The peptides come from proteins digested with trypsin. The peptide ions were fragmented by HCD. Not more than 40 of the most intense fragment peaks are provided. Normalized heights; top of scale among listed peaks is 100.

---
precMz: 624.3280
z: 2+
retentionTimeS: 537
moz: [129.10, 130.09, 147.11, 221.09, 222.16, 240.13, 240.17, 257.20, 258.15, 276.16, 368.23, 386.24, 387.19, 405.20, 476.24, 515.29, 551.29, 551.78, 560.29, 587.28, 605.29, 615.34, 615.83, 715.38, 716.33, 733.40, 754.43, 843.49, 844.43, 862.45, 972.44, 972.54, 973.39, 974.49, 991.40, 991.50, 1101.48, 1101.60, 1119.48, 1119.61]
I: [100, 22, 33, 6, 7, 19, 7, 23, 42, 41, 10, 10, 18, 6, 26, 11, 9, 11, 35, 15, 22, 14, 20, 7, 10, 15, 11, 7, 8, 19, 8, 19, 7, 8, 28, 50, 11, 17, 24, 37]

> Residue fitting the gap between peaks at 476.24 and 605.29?
For a gap of 129.05, the match is glutamate (E), with residue mass 129.04.

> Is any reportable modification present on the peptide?
No, none to report.

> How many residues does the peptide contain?
Number of residues: 10.

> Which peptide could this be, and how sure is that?
1) KKEEKEAEEK (prob. 99%)

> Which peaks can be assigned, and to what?
129.10 = y1-H2O, 130.09 = y1-NH3, 147.11 = y1, 240.17 = b2-NH3, 257.20 = b2, 258.15 = y2-H2O, 276.16 = y2, 368.23 = b3-H2O, 386.24 = b3, 387.19 = y3-H2O, 405.20 = y3, 476.24 = y4, 515.29 = b4, 551.29 = b9++, 551.78 = y9-NH3++, 560.29 = y9++, 587.28 = y5-H2O, 605.29 = y5, 615.34 = p-H2O++, 615.83 = p-NH3++, 715.38 = y6-H2O

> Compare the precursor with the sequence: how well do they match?
We calculate m/z 624.3275, so the error is +0.8 ppm.

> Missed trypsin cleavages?
3 missed: after K1, K2 and K5.

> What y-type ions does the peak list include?
y1, y2, y3, y4, y5 and y9.